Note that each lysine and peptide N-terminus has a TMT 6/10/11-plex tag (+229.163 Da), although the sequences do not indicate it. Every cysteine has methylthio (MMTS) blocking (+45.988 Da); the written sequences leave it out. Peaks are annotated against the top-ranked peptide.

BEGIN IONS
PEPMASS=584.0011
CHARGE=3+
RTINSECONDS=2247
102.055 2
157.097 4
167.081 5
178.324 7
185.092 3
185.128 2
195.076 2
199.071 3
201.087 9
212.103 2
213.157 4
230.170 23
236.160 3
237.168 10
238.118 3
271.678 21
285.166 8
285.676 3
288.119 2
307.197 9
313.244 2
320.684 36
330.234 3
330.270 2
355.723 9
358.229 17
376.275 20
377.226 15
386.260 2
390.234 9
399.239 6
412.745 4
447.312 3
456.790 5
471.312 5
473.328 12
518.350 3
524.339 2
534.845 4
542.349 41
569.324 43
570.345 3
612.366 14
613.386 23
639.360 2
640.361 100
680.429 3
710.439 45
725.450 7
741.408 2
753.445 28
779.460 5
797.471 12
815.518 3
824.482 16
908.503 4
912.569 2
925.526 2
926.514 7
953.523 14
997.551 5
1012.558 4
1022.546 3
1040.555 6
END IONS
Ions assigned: 376.275 y1 +K; 473.328 y2 +P; 237.168 y2^2; 542.349 y3 +S(-h2o); 271.678 y3^2; 613.386 y4 +A; 307.197 y4^2; 710.439 y5 +P; 355.723 y5^2; 797.471 y6 +S; 399.239 y6^2; 926.514 y7 +E; 997.551 y8 +A; 358.229 b2 +GA; 569.324 b4 +PN; 640.361 b5 +A; 753.445 b6 +L; 824.482 b7 +A; 953.523 b8 +E; 1040.555 b9 +S; 524.339 y3-H2O; 779.460 y6-H2O; 390.234 y6-H2O^2; 908.503 y7-H2O; 639.360 y11-H2O^2; 1022.546 b9-H2O; 330.234 a2; 612.366 a5; 725.450 a6; 925.526 a8; 1012.558 a9; 157.097 int SP-CO; 167.081 int S(-h2o)P; 185.092 int SP; 185.128 int AL; 201.087 int AE; 212.103 int PN; 238.118 int PAS(-h2o); 288.119 int AES; 102.055 imm E; 230.170 cleaved tag
ID: GAPNALAESPAS(-h2o)PK [strong]
Mass error: -0.7 ppm
Share of listed intensity explained: 82%
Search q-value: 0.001
Observed mass: 1748.981 Da

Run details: Organism(s): Mus musculus. Recorded for this sample: strain: C57BL/6J; material: quadriceps muscle; extract: TiO2 phosphopeptide enrichment (acetyl-lysine flow-through); sex: male; mixed groups: young, aged, aged + Corylin, pooled reference. Proteins were cut into peptides with trypsin. Source instrument: Orbitrap Fusion Lumos.